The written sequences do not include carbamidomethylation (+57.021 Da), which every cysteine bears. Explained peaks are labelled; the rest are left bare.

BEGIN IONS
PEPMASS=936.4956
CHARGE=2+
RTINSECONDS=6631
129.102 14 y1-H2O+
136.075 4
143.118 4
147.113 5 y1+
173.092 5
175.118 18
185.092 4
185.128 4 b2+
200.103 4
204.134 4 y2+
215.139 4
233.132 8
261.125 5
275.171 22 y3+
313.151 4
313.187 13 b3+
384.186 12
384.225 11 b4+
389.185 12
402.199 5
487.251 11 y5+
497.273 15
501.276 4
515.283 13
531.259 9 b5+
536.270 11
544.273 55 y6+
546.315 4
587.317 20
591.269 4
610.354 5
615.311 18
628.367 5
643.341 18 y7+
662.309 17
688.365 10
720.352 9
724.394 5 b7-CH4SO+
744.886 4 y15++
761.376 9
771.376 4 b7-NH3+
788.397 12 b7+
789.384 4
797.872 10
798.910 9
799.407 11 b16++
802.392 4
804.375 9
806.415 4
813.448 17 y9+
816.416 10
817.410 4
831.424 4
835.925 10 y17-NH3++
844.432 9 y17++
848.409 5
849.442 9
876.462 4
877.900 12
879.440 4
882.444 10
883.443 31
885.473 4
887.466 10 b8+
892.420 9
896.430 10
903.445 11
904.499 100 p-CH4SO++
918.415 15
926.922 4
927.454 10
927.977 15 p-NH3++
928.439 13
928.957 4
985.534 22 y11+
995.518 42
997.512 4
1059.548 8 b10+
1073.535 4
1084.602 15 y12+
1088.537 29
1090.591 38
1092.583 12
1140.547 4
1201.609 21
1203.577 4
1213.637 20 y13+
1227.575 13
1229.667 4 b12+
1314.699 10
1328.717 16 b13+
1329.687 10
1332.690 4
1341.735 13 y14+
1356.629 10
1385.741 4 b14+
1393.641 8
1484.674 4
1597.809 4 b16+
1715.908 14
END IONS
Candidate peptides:
1) AIQAM(ox)KEVTAGLVGPDAGK [0.99]
Modifications: oxidation on M5
Chemical formula: C80H138N22O27S
Theoretical neutral mass: 1870.9822 Da
Cleavages seen: 14 of 18
Cleavage: one end was not made by the enzyme
Stretches of unproven order: A1-I2, T9-A10, G11-L12, P15-D16

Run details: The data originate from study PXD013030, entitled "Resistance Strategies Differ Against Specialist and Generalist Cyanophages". Sample conditions: organism: Synechococcus; treatment: cyanophage infection. The digestion used trypsin. MS2 spectra: HCD, acquired on Q Exactive.